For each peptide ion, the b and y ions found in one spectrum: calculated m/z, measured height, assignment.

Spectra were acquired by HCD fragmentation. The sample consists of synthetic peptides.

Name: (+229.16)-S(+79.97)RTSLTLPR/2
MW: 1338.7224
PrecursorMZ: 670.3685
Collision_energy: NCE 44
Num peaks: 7
175.12 100 y1
272.17 70 y2
385.26 16 y3
486.30 24 y4
599.39 30 y5
686.42 24 y6
787.47 30 y7

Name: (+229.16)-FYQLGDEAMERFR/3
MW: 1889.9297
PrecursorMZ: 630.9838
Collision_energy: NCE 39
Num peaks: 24
175.12 47 y1
239.65 30 y3^2
304.17 4 y4^2
322.19 14 y2
369.69 5 y5^2
377.24 34 b1
405.21 43 y6^2
469.73 100 y7^2
478.29 7 y3
527.24 4 y8^2
540.30 43 b2
555.75 6 y9^2
612.30 5 y10^2
668.36 61 b3
676.32 4 y11^2
738.37 6 y5
757.86 13 y12^2
781.44 9 b4
785.38 10 b11^2
809.41 5 y6
838.47 6 b5
858.92 5 b12^2
953.49 25 b6
1082.54 5 b7

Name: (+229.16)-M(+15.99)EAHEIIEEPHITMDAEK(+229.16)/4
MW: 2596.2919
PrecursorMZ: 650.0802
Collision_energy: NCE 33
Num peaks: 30
357.68 44 b4^2
376.28 41 y1
422.20 100 b5^2
478.74 49 b6^2
505.32 26 y2
506.25 18 b2
521.26 38 b11^3
535.28 21 b7^2
558.95 5 b12^3
576.36 44 y3
577.29 18 b3
587.31 13 y8^2
592.63 13 b13^3
599.80 23 b8^2
635.84 33 y9^2
664.32 46 b9^2
674.35 5 y15^3
674.66 8 b15^3
691.38 46 y4
700.36 5 y10^2
712.85 21 b10^2
714.34 8 b4
764.88 8 y11^2
821.42 15 y12^2
822.42 41 y5
843.39 5 b5
877.96 18 y13^2
923.47 74 y6
942.48 5 y14^2
1036.55 21 y7

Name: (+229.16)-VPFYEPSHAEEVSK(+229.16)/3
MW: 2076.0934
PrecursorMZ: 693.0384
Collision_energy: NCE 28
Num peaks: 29
329.24 83 b1
376.28 27 y1
463.31 85 y2
514.78 54 y7^2
558.30 5 y8^2
562.38 61 y3
573.36 12 b3
593.81 77 b8^2
606.82 100 y9^2
629.33 83 b9^2
671.35 6 y10^2
691.42 67 y4
693.85 76 b10^2
736.42 20 b4
752.88 6 y11^2
758.37 94 b11^2
807.90 36 b12^2
820.46 88 y5
826.41 2 y12^2
851.42 6 b13^2
865.47 88 b5
874.94 85 y13^2
891.50 76 y6
962.52 6 b6
1028.56 6 y7
1049.55 38 b7
1115.59 6 y8
1186.61 2 b8
1212.64 9 y9

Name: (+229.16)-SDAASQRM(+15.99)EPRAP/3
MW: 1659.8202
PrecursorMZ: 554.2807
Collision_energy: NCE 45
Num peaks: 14
116.07 29 y1
187.11 11 y2
317.20 5 b1
343.21 13 y3
432.23 49 b2
440.26 100 y4
473.25 21 b7^2
503.27 45 b3
569.30 9 y5
574.30 38 b4
579.79 17 y10^2
661.34 12 b5
716.34 3 y6
789.39 7 b6

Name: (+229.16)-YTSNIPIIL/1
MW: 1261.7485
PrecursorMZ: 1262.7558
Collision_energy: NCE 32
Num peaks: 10
245.19 2 y2
393.23 10 b1
455.32 4 y4
494.28 8 b2
581.31 11 b3
695.36 100 b4
808.44 73 b5
905.49 4 b6
1018.58 12 b7
1131.66 6 b8